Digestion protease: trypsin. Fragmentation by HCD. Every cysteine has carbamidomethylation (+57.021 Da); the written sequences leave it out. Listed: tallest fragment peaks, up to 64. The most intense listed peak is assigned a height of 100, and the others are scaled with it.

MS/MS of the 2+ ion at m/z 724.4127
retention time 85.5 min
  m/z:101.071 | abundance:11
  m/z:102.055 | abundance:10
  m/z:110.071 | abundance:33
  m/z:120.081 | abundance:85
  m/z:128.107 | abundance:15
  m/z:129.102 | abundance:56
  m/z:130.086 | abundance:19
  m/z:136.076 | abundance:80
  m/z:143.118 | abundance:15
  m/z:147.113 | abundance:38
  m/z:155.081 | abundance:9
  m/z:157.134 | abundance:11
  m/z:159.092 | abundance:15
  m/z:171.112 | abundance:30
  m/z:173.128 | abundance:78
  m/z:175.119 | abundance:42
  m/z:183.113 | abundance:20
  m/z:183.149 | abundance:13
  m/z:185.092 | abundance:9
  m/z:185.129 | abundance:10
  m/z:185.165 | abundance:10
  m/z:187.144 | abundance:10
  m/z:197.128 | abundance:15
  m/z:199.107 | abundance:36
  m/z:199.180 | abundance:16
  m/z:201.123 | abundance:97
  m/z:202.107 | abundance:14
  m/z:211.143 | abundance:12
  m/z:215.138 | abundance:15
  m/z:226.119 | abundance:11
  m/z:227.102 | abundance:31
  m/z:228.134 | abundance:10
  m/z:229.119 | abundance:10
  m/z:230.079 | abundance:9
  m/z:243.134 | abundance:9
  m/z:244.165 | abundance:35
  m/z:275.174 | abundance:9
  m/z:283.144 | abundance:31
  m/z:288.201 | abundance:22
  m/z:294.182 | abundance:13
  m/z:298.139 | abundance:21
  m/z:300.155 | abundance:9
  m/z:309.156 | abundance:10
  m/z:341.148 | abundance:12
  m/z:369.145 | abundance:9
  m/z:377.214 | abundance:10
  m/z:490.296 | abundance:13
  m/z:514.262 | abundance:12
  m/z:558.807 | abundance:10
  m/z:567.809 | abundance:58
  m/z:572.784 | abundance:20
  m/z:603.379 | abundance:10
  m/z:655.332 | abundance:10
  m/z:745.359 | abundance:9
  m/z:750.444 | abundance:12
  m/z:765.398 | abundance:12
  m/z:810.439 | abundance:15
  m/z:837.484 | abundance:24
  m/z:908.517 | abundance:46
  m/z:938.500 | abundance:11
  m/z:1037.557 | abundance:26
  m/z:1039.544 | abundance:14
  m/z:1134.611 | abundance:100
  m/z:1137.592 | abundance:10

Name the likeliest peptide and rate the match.
SILPEASFLLTTR [99%]

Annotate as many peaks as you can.
y1 (175.12); y3 (377.21); y4 (490.30); y5 (603.38); y6 (750.44); y7 (837.48); y8 (908.52); y9 (1037.56); y10 (1134.61); y10^2 (567.81); b2 (201.12); y10-H2O^2 (558.81); b2-H2O (183.11); a2 (173.13); int(LP-CO) (183.15); int(LT-CO) (187.14); int(LT-H2O) (197.13); int(PE-CO) (199.11); int(LP) (211.14); int(LT) (215.14); int(PE) (227.10); int(PEA) (298.14); Imm-E (102.06); Imm-F (120.08)

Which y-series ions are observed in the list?
y1, y3, y4, y5, y6, y7, y8, y9 and y10.

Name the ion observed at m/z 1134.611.
m/z 1134.611, ion y10, the last 10 residues (PEASFLLTTR), charge 1+.

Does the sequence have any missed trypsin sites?
No.